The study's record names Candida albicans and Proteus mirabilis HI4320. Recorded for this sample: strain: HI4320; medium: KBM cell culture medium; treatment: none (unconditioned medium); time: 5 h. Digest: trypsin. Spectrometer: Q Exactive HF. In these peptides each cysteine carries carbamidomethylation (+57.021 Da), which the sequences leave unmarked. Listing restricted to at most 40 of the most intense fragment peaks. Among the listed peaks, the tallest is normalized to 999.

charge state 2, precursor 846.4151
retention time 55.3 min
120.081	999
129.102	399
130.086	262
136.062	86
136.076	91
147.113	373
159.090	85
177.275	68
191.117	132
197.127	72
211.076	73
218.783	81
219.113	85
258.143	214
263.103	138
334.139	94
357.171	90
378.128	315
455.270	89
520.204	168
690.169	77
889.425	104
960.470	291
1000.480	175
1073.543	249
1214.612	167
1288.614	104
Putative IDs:
1. AAFDDVIAAREEEQK: 90%
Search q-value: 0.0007; From protein: Protein HflK (hflK, B4F268); Location: 251-265; Protein's organism: Proteus mirabilis; Measured neutral mass: 1690.816 Da; Order not fixed by the main ion series: A1-D5, A9-E12, E13-Q14
Peak assignments:
120.081	immonium F
129.102	y1-18
130.086	y1-17
147.113	y1
191.117	internal AF-28
219.113	internal AF
258.143	y2-17
263.103	internal FD
334.139	internal AFD
378.128	internal FDD
520.204	b5
889.425	y7
960.470	y8
1073.543	y9
1288.614	b12